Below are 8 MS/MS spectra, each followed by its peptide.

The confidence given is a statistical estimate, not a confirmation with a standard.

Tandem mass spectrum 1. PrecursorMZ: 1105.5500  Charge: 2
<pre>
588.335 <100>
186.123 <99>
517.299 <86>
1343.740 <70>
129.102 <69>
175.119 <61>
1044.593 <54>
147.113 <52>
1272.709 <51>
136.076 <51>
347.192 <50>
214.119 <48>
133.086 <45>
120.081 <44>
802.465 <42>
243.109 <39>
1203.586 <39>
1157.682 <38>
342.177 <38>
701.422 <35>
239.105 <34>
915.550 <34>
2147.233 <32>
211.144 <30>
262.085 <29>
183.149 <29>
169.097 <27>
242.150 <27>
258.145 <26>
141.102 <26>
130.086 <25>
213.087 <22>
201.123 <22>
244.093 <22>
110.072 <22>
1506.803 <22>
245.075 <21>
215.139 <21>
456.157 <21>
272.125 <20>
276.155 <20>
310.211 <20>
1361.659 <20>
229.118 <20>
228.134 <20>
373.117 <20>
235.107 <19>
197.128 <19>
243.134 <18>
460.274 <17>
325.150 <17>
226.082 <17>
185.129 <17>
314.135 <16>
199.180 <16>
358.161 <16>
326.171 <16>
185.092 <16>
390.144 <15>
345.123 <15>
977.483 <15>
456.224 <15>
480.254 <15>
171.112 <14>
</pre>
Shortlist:
- NVQNM[Oxidation]TYADIELTIAGLAEK, 99%
Mass error: -3.7 ppm
Order not shown by the fragments: N1-V2, M5-T6
Marked peaks: 147.113 is y1 +K; 276.155 is y2 +E; 347.192 is y3 +A; 460.274 is y4 +L; 517.299 is y5 +G; 588.335 is y6 +A; 701.422 is y7 +I; 802.465 is y8 +T; 915.550 is y9 +L; 1044.593 is y10 +E; 1157.682 is y11 +I; 1272.709 is y12 +D; 1343.740 is y13 +A; 1506.803 is y14 +Y; 214.119 is b2 +NV; 342.177 is b3 +Q; 456.224 is b4 +N; 129.102 is y1-H2O; 130.086 is y1-NH3; 258.145 is y2-H2O; 325.150 is b3-NH3; 186.123 is a2; 171.112 is internal GL; 185.129 is internal IA; 197.128 is internal LT-H2O; 201.123 is internal DI-CO; 215.139 is internal LT; 228.134 is internal VQ; 229.118 is internal DI; 235.107 is internal YA; 242.150 is internal IAG; 243.109 is internal QN; 243.134 is internal IE; 262.085 is internal NM[Oxidation]; 358.161 is internal DIE; 390.144 is internal QNM[Oxidation]; 136.076 is imm(Y)

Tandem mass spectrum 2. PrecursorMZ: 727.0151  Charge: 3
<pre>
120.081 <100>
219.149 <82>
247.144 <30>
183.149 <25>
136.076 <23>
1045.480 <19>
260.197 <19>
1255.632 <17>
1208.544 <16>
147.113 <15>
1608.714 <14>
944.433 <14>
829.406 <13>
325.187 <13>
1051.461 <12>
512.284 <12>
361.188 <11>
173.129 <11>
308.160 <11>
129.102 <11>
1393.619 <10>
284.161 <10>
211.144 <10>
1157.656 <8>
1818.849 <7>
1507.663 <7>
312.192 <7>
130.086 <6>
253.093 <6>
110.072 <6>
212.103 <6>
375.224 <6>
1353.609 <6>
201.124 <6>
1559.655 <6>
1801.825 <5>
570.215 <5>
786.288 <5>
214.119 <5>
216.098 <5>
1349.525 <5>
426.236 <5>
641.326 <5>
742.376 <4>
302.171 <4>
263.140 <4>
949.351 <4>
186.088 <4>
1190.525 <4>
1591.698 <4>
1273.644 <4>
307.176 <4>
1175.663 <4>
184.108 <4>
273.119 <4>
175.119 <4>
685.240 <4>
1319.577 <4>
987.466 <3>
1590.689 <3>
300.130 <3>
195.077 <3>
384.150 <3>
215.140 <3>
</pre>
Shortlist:
- FVNPITNGQYTDSTEHDIK, 99%
Mass error: +0.2 ppm
Order not shown by the fragments: F1-V2, P4-I5, G8-Q9
Marked peaks: 147.113 is y1 +K; 260.197 is y2 +I; 375.224 is y3 +D; 512.284 is y4 +H; 641.326 is y5 +E; 742.376 is y6 +T; 829.406 is y7 +S; 944.433 is y8 +D; 1045.480 is y9 +T; 1208.544 is y10 +Y; 1393.619 is y12 +GQ; 1507.663 is y13 +N; 1608.714 is y14 +T; 1818.849 is y16 +PI; 247.144 is b2 +FV; 361.188 is b3 +N; 129.102 is y1-H2O; 130.086 is y1-NH3; 1190.525 is y10-H2O; 1319.577 is y11-NH3; 1591.698 is y14-NH3; 1801.825 is y16-NH3; 219.149 is a2; 183.149 is internal PI-CO; 184.108 is internal NP-CO; 186.088 is internal GQ; 211.144 is internal PI; 212.103 is internal NP; 214.119 is internal VN; 215.140 is internal IT; 216.098 is internal TN; 253.093 is internal HD; 273.119 is internal TNG; 300.130 is internal NGQ; 312.192 is internal PIT; 325.187 is internal NPI; 426.236 is internal NPIT; 110.072 is imm(H); 120.081 is imm(F); 136.076 is imm(Y)

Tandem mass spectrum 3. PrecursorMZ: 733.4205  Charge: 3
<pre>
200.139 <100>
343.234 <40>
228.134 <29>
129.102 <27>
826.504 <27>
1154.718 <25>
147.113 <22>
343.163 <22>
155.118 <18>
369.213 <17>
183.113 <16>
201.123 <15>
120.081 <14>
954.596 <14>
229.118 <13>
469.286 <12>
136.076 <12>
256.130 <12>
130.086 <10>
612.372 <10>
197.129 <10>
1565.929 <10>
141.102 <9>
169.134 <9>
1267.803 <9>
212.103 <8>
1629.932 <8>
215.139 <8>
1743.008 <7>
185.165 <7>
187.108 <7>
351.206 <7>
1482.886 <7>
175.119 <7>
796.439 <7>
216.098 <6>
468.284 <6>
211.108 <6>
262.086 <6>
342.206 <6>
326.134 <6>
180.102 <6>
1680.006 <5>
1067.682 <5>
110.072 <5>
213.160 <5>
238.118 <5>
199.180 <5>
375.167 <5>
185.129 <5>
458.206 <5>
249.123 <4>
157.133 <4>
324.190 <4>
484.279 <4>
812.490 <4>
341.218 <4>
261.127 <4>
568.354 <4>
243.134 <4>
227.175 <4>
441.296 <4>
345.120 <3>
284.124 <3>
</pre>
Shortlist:
- NIDILM[Oxidation]NTISIKPTATLPVK, 99%
Mass error: +0.2 ppm
Order not shown by the fragments: N1-I2, N7-T8, P13-L17, P18-V19
Marked peaks: 147.113 is y1 +K; 343.234 is y3 +PV; 826.504 is y8; 954.596 is y9 +K; 1067.682 is y10 +I; 1154.718 is y11 +S; 1267.803 is y12 +I; 1482.886 is y14 +NT; 1629.932 is y15 +M[Oxidation]; 1743.008 is y16 +L; 228.134 is b2 +NI; 343.163 is b3 +D; 129.102 is y1-H2O; 130.086 is y1-NH3; 469.286 is y9-NH3++; 1565.929 is y15-CH4SO; 211.108 is b2-NH3; 326.134 is b3-NH3; 200.139 is a2; 169.134 is internal PV-CO; 183.113 is internal IS-H2O; 197.129 is internal PV; 199.180 is internal IL-CO; 201.123 is internal IS; 215.139 is internal TI; 216.098 is internal NT; 227.175 is internal IL; 229.118 is internal ID; 261.127 is internal LM[Oxidation]; 262.086 is internal M[Oxidation]N; 375.167 is internal LM[Oxidation]N; 484.279 is internal PTATL

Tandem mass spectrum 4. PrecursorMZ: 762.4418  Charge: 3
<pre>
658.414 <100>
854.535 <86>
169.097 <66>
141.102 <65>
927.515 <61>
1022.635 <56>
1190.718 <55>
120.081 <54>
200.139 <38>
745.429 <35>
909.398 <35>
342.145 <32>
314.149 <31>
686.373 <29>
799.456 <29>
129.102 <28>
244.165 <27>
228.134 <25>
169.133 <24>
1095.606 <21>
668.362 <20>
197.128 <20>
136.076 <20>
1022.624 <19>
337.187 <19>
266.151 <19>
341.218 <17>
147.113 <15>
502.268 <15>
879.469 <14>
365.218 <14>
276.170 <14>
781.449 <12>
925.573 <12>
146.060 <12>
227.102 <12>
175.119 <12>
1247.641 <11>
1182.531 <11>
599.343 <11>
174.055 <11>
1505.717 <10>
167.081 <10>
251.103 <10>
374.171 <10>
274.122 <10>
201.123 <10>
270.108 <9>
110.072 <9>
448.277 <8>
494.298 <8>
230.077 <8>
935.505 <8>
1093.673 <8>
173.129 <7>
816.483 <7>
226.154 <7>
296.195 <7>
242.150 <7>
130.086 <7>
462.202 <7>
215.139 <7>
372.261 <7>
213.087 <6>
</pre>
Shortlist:
- KLDELSIQPAPAPAPVPISTIK, 99%
Mass error: -0.3 ppm
Species: Spodoptera frugiperda
Order not shown by the fragments: K1-L5, P9-A10, P11-A12, P15-V16, P17-I18, S19-I21
Marked peaks: 147.113 is y1 +K; 448.277 is y4 +STI; 658.414 is y6 +PI; 854.535 is y8 +PV; 925.573 is y9 +A; 1022.624 is y10 +P; 1190.718 is y12 +PA; 599.343 is b5; 686.373 is b6 +S; 799.456 is b7 +I; 927.515 is b8 +Q; 1095.606 is b10 +PA; 129.102 is y1-H2O; 130.086 is y1-NH3; 668.362 is b6-H2O; 781.449 is b7-H2O; 266.151 is internal PAP; 337.187 is internal PAPA; 365.218 is internal PAPV; 494.298 is internal PVPIS

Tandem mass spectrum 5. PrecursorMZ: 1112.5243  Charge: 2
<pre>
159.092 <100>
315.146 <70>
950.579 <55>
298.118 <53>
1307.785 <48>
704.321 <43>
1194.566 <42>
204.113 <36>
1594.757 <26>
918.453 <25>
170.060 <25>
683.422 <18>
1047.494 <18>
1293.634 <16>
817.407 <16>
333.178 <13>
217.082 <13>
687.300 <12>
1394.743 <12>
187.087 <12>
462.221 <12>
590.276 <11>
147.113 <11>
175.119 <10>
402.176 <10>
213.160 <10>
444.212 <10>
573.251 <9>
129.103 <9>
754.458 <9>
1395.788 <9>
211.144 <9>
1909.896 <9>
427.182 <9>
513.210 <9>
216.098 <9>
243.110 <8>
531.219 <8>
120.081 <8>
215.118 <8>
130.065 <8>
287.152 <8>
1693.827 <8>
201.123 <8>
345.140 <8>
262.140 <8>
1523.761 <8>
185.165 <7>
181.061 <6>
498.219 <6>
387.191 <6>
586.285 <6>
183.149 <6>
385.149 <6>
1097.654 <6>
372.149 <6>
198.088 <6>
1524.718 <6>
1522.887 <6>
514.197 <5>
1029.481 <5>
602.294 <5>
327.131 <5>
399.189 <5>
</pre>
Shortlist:
- WQSEVAETVFETINQEADK, 99%
Mass error: +0.4 ppm
Order not shown by the fragments: W1-Q2, A6-T8
Marked peaks: 147.113 is y1 +K; 262.140 is y2 +D; 333.178 is y3 +A; 462.221 is y4 +E; 590.276 is y5 +Q; 704.321 is y6 +N; 817.407 is y7 +I; 918.453 is y8 +T; 1047.494 is y9 +E; 1194.566 is y10 +F; 1293.634 is y11 +V; 1594.757 is y14 +AET; 1693.827 is y15 +V; 1909.896 is y17 +SE; 315.146 is b2 +WQ; 402.176 is b3 +S; 531.219 is b4 +E; 129.103 is y1-H2O; 444.212 is y4-H2O; 573.251 is y5-NH3; 687.300 is y6-NH3; 1029.481 is y9-H2O; 298.118 is b2-NH3; 385.149 is b3-NH3; 513.210 is b4-H2O; 514.197 is b4-NH3; 287.152 is a2; 198.088 is internal QS-H2O; 201.123 is internal TV; 216.098 is internal QS; 217.082 is internal SE; 243.110 is internal NQ; 327.131 is internal QSE-H2O; 345.140 is internal QSE; 372.149 is internal NQE; 120.081 is imm(F); 159.092 is imm(W)

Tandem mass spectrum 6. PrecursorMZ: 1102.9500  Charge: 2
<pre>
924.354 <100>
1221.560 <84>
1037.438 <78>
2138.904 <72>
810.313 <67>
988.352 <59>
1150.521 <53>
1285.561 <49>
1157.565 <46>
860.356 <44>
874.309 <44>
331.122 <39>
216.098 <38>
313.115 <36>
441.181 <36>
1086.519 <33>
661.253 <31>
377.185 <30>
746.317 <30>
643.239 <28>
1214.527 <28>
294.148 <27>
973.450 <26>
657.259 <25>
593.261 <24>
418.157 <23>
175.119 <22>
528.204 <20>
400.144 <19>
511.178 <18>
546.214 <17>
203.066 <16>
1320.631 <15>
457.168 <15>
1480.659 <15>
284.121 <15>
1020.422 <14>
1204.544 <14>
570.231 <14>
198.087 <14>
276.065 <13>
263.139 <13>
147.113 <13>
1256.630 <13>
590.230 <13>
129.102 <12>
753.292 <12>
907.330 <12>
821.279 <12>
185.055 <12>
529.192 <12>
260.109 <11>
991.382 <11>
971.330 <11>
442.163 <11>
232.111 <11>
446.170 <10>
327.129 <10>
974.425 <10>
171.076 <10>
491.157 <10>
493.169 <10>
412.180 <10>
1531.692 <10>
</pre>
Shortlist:
- DSQSGADC[Carbamidomethyl]VALLNGC[Carbamidomethyl]SEM[Oxidation]M[Oxidation]K, 99%
Mass error: +0.0 ppm
Order not shown by the fragments: D1-S2, G5-A6, G14-C15
Marked peaks: 147.113 is y1 +K; 294.148 is y2 +M[Oxidation]; 441.181 is y3 +M[Oxidation]; 570.231 is y4 +E; 657.259 is y5 +S; 874.309 is y7 +GC[Carbamidomethyl]; 988.352 is y8 +N; 1214.527 is y10 +LL; 1285.561 is y11 +A; 203.066 is b2 +DS; 331.122 is b3 +Q; 418.157 is b4 +S; 546.214 is b6 +GA; 661.253 is b7 +D; 821.279 is b8 +C[Carbamidomethyl]; 991.382 is b10 +VA; 129.102 is y1-H2O; 377.185 is y3-CH4SO; 593.261 is y5-CH4SO; 753.292 is y6-CH4SO; 810.313 is y7-CH4SO; 924.354 is y8-CH4SO; 971.330 is y8-NH3; 1037.438 is y9-CH4SO; 1150.521 is y10-CH4SO; 1221.560 is y11-CH4SO; 1320.631 is y12-CH4SO; 1480.659 is y13-CH4SO; 185.055 is b2-H2O; 313.115 is b3-H2O; 400.144 is b4-H2O; 457.168 is b5-H2O; 528.204 is b6-H2O; 529.192 is b6-NH3; 643.239 is b7-H2O; 198.087 is internal SGA-H2O; 216.098 is internal SGA; 446.170 is internal ADC[Carbamidomethyl]V

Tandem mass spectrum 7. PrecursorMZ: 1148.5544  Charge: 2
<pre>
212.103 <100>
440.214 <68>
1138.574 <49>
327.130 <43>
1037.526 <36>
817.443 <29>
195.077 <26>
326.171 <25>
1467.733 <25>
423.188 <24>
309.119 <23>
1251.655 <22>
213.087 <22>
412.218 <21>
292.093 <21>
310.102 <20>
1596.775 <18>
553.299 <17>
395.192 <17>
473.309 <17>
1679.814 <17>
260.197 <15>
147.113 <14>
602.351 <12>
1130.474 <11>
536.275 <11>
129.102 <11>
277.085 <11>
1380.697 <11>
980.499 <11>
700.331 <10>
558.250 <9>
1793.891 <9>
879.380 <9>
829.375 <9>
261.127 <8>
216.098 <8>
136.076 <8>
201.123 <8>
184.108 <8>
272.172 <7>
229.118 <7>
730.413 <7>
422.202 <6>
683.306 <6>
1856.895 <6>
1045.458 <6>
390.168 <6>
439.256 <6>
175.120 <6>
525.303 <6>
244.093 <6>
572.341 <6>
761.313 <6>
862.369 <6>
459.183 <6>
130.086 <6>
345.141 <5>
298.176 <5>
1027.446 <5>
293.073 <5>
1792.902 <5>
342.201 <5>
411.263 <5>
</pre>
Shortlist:
- NPDIIM[Oxidation]ESEITGYSQENVIK, 99%
Mass error: +0.1 ppm
Species: Spodoptera frugiperda
Order not shown by the fragments: N1-P2, N17-V18
Marked peaks: 147.113 is y1 +K; 260.197 is y2 +I; 473.309 is y4 +NV; 602.351 is y5 +E; 730.413 is y6 +Q; 817.443 is y7 +S; 980.499 is y8 +Y; 1037.526 is y9 +G; 1138.574 is y10 +T; 1251.655 is y11 +I; 1380.697 is y12 +E; 1467.733 is y13 +S; 1596.775 is y14 +E; 1856.895 is y16 +IM[Oxidation]; 212.103 is b2 +NP; 327.130 is b3 +D; 440.214 is b4 +I; 553.299 is b5 +I; 700.331 is b6 +M[Oxidation]; 829.375 is b7 +E; 1045.458 is b9 +SE; 129.102 is y1-H2O; 130.086 is y1-NH3; 1679.814 is y15-CH4SO; 1792.902 is y16-CH4SO; 195.077 is b2-NH3; 309.119 is b3-H2O; 310.102 is b3-NH3; 422.202 is b4-H2O; 423.188 is b4-NH3; 536.275 is b5-NH3; 683.306 is b6-NH3; 1027.446 is b9-H2O; 184.108 is a2; 412.218 is a4; 525.303 is a5; 201.123 is internal DI-CO; 213.087 is internal PD; 216.098 is internal SQ; 229.118 is internal DI; 244.093 is internal EN; 261.127 is internal IM[Oxidation]; 277.085 is internal M[Oxidation]E; 326.171 is internal PDI; 342.201 is internal DII; 345.141 is internal SQE; 390.168 is internal IM[Oxidation]E; 439.256 is internal PDII; 459.183 is internal SQEN; 136.076 is imm(Y); 1793.891 is y16-CH4SO isotope

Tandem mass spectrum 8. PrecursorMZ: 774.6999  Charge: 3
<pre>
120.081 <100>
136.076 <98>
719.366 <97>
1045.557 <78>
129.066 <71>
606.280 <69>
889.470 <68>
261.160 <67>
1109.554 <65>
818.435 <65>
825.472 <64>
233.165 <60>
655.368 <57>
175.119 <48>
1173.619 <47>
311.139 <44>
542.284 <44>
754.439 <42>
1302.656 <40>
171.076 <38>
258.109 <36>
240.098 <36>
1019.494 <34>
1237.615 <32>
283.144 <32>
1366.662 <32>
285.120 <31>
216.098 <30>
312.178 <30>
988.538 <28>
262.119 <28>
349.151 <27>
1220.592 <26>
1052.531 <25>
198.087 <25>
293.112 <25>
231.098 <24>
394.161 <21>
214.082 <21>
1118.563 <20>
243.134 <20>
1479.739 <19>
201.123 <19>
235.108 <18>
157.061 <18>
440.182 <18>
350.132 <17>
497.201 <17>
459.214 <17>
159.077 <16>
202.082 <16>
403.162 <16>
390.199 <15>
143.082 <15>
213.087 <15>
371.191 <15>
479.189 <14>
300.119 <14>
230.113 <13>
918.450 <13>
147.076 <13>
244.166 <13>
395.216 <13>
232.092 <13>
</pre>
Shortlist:
- GASSTEYFLEQGYAVIFM[Oxidation]HR, 99%
Mass error: -0.3 ppm
Species: Spodoptera frugiperda
Order not shown by the fragments: G1-A2, S4-F8
Marked peaks: 175.119 is y1 +R; 312.178 is y2 +H; 459.214 is y3 +M[Oxidation]; 230.113 is y3++; 606.280 is y4 +F; 719.366 is y5 +I; 818.435 is y6 +V; 889.470 is y7 +A; 1052.531 is y8 +Y; 1109.554 is y9 +G; 1237.615 is y10 +Q; 1366.662 is y11 +E; 1479.739 is y12 +L; 129.066 is b2 +GA; 216.098 is b3 +S; 395.216 is y3-CH4SO; 542.284 is y4-CH4SO; 655.368 is y5-CH4SO; 754.439 is y6-CH4SO; 825.472 is y7-CH4SO; 988.538 is y8-CH4SO; 1045.557 is y9-CH4SO; 1173.619 is y10-CH4SO; 1220.592 is y10-NH3; 1302.656 is y11-CH4SO; 198.087 is b3-H2O; 285.120 is b4-H2O; 159.077 is internal AS; 213.087 is internal TE-H2O; 231.098 is internal TE; 233.165 is internal FL-CO; 235.108 is internal YA; 240.098 is internal EQ-H2O; 243.134 is internal LE; 258.109 is internal EQ; 261.160 is internal FL; 283.144 is internal YF-CO; 293.112 is internal EY; 311.139 is internal YF; 349.151 is internal QGY; 371.191 is internal LEQ; 390.199 is internal FLE; 394.161 is internal TEY; 440.182 is internal EYF; 120.081 is imm(F); 136.076 is imm(Y)

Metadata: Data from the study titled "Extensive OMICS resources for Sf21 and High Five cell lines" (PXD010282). Organisms in this study: Spodoptera frugiperda and Trichoplusia ni. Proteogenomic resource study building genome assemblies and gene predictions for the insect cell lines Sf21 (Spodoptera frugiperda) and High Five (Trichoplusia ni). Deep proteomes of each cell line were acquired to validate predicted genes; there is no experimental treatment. Digested with trypsin. Fragments with a clear isotope pattern were recalculated as singly charged ions.